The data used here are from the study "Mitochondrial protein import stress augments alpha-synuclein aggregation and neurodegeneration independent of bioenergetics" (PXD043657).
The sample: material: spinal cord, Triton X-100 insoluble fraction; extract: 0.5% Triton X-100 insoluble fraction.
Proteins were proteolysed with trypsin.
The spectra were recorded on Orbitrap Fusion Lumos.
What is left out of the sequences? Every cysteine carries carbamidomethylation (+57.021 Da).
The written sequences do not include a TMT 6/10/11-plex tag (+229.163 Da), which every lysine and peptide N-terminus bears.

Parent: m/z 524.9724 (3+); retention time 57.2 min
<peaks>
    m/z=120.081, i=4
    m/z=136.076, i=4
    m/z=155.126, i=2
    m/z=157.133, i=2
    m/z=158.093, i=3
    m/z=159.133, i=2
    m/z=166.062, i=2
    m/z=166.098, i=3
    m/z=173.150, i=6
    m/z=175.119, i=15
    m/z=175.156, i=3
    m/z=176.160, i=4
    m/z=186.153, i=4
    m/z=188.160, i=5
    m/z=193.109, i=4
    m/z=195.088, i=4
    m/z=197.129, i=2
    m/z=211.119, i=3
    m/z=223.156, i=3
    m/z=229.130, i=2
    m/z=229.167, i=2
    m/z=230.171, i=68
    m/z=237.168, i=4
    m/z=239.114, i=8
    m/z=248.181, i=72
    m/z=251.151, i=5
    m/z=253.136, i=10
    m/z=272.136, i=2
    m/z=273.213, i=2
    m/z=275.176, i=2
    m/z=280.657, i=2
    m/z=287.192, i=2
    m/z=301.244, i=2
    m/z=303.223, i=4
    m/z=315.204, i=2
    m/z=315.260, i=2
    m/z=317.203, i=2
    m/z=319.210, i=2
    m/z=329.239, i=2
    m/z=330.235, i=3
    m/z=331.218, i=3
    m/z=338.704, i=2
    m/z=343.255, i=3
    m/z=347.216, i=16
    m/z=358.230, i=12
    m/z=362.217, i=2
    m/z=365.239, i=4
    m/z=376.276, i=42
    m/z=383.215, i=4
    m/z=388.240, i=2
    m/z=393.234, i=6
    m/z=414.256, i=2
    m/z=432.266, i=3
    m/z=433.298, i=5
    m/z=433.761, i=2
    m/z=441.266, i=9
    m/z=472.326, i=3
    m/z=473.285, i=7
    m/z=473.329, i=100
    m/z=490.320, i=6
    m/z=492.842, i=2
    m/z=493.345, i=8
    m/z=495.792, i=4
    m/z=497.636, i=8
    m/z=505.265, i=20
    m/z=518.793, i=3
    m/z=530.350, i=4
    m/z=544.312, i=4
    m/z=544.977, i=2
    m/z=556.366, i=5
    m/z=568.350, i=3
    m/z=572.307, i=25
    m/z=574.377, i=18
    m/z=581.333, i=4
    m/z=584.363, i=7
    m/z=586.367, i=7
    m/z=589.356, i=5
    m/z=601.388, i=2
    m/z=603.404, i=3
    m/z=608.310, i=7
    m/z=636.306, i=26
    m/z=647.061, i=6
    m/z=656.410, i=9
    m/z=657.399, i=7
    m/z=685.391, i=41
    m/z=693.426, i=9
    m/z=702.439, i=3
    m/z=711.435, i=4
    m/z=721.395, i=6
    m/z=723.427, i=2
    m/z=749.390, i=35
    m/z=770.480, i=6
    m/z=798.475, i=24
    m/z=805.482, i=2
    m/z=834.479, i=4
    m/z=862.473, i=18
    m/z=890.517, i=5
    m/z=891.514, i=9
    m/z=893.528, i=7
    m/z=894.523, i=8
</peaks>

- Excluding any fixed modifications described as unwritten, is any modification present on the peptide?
  Reportable modification: yes; oxidation on M2.

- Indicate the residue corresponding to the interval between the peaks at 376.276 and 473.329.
  A difference of 97.053 is observed; it matches proline (P), residue mass 97.053.

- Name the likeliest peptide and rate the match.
  QM(+15.99)MLIHTPK
ID confidence: very high, 99%

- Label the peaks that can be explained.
  230.171: cleaved tag; 237.168: y2++; 330.235: a1; 347.216: y4-H2O++; 358.230: b1; 376.276: y1; 441.266: b2-CH4SO; 473.329: y2; 505.265: b2; 556.366: y3-H2O; 572.307: b3-CH4SO; 574.377: y3; 608.310: a3; 636.306: b3; 685.391: b4-CH4SO; 693.426: y4-H2O; 711.435: y4; 721.395: a4; 749.390: b4; 798.475: b5-CH4SO; 834.479: a5; 862.473: b5